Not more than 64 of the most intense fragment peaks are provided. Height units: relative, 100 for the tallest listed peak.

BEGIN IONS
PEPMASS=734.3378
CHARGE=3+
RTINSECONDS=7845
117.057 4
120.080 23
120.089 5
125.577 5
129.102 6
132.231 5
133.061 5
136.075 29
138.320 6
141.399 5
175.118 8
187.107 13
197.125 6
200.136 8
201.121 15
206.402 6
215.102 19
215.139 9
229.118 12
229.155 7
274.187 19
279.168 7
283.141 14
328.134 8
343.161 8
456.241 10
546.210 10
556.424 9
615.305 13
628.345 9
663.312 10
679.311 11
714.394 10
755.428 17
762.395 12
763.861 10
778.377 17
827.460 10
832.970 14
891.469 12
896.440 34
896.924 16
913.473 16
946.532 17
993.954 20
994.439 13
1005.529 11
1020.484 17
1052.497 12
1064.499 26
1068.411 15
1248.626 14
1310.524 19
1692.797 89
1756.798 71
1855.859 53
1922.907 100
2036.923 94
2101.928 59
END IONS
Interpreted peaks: 175.12 y1 +R; 274.19 y2 +V; 679.31 y5 +EM[+15.9949]E; 778.38 y6 +V; 891.47 y7 +L; 1020.48 y8 +E; 763.86 y12²⁺; 1756.80 y14 +DD; 1855.86 y15 +V; 993.95 y16²⁺ +M; 2101.93 y17 +D; 215.10 b2 +VD; 1068.41 b9; 1310.52 b11 +LE; 615.31 y5-CH4SO; 827.46 y7-CH4SO; 1692.80 y14-CH4SO; 1922.91 y16-CH4SO; 328.13 b3-H2O; 187.11 a2
Ranked matches:
1. VDMVDDEELLELVEM[+15.9949]EVR, carrying a sodium ion in place of a proton (+21.982 Da) at an undetermined site	0.90
Source protein: Elongation factor Tu (tuf, P64028)

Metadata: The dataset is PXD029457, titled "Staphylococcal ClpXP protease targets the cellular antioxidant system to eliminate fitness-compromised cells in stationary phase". Source organism: Staphylococcus aureus. Protease: trypsin. Spectra from Orbitrap Fusion Lumos.